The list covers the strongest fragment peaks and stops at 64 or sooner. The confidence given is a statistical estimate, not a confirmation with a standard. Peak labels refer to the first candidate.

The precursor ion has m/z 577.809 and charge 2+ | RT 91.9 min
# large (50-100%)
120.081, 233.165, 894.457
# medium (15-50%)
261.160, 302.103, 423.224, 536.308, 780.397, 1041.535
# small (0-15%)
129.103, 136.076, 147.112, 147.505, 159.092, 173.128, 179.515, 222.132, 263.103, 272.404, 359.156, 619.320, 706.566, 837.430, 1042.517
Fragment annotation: 120.081 immonium F | 129.103 y1-H2O | 147.112 y1 | 233.165 a2 | 261.160 b2 | 359.156 int(GSDV) | 423.224 y3 | 536.308 y4 | 619.320 b6 | 837.430 y7 | 894.457 y8 | 1041.535 y9
Suggested sequence: LFGSDVLFEK (very strong)
Monoisotopic mass: 1153.6019 Da
Intensity explained: 80%
Bonds covered: 6 of 9
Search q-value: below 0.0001
Protein: Multidrug ABC transporter ATP-binding protein (BSQ49_02970, A0A3Q8C8W1)
Position in protein: 12-21
Organism: Liquorilactobacillus hordei

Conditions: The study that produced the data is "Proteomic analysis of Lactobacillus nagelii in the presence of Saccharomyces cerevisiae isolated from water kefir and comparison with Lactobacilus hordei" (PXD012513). Recorded for this sample: organism: Liquorilactobacillus hordei; strain: TMW 1.1822; material: whole culture cells; treatment: none (single culture); time: 10 hour; medium: water kefir medium. The protein sample was treated with trypsin for digestion. Setup: Q Exactive HF, HCD.